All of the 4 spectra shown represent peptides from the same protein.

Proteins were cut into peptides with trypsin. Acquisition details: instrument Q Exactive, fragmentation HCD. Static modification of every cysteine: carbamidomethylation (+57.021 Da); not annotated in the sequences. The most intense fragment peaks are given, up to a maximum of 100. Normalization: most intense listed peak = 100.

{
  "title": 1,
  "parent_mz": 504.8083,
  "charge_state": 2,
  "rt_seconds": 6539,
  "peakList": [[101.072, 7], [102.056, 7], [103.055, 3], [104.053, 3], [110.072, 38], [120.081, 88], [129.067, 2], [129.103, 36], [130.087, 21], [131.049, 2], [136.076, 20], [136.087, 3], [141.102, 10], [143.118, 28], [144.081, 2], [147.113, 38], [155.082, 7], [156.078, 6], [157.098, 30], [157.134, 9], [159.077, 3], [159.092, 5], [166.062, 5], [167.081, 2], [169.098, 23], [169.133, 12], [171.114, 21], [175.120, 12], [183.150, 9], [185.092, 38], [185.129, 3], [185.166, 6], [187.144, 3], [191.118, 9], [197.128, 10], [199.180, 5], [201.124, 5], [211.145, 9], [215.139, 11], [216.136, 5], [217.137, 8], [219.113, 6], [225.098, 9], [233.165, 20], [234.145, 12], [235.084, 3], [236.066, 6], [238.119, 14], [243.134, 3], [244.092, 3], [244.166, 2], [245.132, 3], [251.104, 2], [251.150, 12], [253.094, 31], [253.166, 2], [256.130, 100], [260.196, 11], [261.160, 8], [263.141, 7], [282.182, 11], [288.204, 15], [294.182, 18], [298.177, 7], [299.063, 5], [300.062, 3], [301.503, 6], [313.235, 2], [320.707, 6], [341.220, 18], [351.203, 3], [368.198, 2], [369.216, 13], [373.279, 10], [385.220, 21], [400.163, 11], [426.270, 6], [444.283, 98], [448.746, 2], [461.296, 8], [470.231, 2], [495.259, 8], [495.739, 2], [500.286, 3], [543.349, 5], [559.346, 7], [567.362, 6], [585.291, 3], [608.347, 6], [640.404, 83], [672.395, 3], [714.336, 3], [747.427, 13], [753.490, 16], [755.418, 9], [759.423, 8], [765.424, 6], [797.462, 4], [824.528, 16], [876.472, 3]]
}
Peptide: SPALPVPLSK 99%
Identified fragments:
  129.103 y1-H2O+
  130.087 y1-NH3+
  147.113 y1+
  157.098 a2+
  167.081 b2-H2O+
  185.092 b2+
  216.136 y2-H2O+
  234.145 y2+
  238.119 b3-H2O+
  256.130 b3+
  282.182 int PAL
  294.182 int PVP
  298.177 int PLS
  320.707 y6++
  341.220 a4+
  351.203 b4-H2O+
  369.216 b4+
  426.270 y4-H2O+
  444.283 y4+
  461.296 y9++
  543.349 y5+
  640.404 y6+
  753.490 y7+
  824.528 y8+

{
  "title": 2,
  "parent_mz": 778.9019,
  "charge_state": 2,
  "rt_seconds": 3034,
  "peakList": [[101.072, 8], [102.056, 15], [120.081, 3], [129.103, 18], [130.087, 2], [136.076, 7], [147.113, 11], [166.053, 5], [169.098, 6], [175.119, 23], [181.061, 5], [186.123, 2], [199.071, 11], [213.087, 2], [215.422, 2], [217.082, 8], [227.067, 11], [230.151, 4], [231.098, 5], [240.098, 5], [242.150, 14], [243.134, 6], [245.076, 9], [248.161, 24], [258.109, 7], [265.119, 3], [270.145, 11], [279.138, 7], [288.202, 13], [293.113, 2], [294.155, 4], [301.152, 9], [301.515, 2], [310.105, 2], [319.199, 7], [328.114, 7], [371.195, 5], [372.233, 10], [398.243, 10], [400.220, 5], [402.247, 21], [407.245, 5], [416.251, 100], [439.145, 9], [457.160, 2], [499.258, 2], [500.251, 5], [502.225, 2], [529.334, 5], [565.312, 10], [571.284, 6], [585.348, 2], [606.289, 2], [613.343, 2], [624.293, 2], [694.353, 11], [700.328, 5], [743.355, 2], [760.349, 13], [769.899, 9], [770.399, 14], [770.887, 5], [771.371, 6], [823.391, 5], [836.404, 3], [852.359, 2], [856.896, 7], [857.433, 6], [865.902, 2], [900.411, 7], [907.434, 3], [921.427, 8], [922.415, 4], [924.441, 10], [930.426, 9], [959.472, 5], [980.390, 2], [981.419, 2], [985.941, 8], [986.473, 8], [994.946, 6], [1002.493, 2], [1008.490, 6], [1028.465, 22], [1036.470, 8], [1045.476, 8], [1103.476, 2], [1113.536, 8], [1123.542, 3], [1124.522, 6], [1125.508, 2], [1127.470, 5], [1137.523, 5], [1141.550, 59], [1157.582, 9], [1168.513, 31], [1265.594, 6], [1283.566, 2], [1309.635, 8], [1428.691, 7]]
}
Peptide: KGDVGNEAEQIPATK 99%
Identified fragments:
  101.072 imm(Q)
  102.056 imm(E)
  129.103 y1-H2O+
  130.087 y1-NH3+
  147.113 y1+
  169.098 b2-NH3+
  186.123 b2+
  230.151 y2-H2O+
  240.098 int EQ-H2O
  242.150 int QI
  248.161 y2+
  258.109 int EQ
  270.145 int PAT
  301.152 b3+
  319.199 y3+
  371.195 int EQI
  398.243 y4-H2O+
  400.220 b4+
  416.251 y4+
  529.334 y5+
  571.284 b6+
  700.328 b7+
  769.899 parent-H2O++
  770.399 parent-H2O++ 13C
  771.371 b8+
  900.411 b9+
  1028.465 b10+
  1123.542 b11-H2O+
  1124.522 b11-NH3+
  1141.550 b11+
  1157.582 y11+
  1309.635 b13+
  1428.691 y14+

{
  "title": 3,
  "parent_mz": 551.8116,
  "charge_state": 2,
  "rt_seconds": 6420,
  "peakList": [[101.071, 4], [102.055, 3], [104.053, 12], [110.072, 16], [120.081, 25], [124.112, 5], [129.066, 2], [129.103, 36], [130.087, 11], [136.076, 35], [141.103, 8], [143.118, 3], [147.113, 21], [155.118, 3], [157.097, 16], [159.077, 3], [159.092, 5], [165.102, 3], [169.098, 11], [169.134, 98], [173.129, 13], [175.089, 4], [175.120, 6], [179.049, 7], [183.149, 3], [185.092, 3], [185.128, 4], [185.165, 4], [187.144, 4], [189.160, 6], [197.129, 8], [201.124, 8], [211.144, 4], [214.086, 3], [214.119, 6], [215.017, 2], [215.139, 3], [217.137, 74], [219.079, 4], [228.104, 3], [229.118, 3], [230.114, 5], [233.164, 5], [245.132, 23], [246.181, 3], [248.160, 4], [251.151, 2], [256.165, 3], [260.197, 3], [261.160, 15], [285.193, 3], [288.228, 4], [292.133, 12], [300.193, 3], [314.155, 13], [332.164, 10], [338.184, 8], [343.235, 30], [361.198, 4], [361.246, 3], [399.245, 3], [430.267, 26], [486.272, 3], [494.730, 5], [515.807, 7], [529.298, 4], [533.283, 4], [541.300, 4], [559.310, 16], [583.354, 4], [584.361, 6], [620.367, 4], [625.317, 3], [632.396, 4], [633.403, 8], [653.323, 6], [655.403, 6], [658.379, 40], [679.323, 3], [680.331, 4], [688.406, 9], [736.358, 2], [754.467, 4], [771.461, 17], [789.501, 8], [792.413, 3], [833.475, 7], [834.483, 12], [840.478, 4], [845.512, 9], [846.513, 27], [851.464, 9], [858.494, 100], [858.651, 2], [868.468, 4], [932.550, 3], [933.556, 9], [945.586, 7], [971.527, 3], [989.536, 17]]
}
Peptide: LMSIVESPVK 99%
Identified fragments:
  102.055 imm(E)
  104.053 imm(M)
  129.103 y1-H2O+
  130.087 y1-NH3+
  147.113 y1+
  157.097 int SP-CO
  169.134 int PV-CO
  173.129 int SI-CO
  185.092 int SP
  197.129 int PV
  201.124 int SI
  217.137 a2+
  219.079 int MS
  229.118 int VE
  245.132 b2+
  246.181 y2+
  300.193 int SIV
  314.155 b3-H2O+
  332.164 b3+
  343.235 y3+
  430.267 y4+
  541.300 y5-H2O+
  559.310 y5+
  658.379 y6+
  771.461 y7+
  840.478 y8-H2O+
  858.494 y8+
  971.527 y9-H2O+
  989.536 y9+

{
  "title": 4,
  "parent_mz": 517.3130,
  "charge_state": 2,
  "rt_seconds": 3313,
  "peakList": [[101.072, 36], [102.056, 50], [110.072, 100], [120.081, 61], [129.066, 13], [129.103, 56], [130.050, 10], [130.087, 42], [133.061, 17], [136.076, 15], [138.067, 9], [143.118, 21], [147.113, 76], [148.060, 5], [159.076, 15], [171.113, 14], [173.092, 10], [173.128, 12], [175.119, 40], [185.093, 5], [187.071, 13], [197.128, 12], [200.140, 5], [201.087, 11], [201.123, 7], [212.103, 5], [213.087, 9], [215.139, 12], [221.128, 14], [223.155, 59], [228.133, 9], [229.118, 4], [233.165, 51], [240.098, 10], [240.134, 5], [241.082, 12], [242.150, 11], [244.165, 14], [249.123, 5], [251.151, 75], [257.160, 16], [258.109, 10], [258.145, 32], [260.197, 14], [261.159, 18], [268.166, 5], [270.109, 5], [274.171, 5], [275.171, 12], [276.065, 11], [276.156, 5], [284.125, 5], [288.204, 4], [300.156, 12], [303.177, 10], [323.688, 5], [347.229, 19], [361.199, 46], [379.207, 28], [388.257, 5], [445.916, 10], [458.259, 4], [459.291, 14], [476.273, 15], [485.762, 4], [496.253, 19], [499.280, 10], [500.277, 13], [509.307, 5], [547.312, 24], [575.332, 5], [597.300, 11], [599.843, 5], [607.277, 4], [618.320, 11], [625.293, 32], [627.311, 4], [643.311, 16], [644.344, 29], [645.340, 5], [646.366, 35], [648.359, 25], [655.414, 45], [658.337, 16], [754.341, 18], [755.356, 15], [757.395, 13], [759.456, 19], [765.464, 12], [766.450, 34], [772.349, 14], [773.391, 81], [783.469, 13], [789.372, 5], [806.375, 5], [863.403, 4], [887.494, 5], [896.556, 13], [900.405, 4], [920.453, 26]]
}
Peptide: HLQPVALQK 99%
Identified fragments:
  101.072 imm(Q)
  110.072 imm(H)
  129.103 y1-H2O+
  130.087 y1-NH3+
  147.113 y1+
  223.155 a2+
  251.151 b2+
  257.160 y2-H2O+
  258.145 y2-NH3+
  268.166 int PVA
  275.171 y2+
  323.688 b6++
  361.199 b3-H2O+
  379.207 b3+
  388.257 y3+
  459.291 y4+
  509.307 int PVALQ
  575.332 b5+
  646.366 b6+
  655.414 y6+
  759.456 b7+
  766.450 y7-NH3+
  783.469 y7+
  896.556 y8+
Looks chimeric with: ELRDEEQTAESIK/3 at m/z 516.59, with y2+ 260.197, y3+ 347.229, y4+ 476.273, y5+ 547.312, y6+ 648.359, b6+ 772.349, b7+ 900.405

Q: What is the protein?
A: MYB binding protein 1a (MYBBP1A, A0A8V1AI99, Gallus gallus).

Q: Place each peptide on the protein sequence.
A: HLQPVALQK (398-406), LMSIVESPVK (456-465), SPALPVPLSK (949-958), KGDVGNEAEQIPATK (1272-1286).

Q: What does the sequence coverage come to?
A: The covered part amounts to 44 of 1317 residues (3%).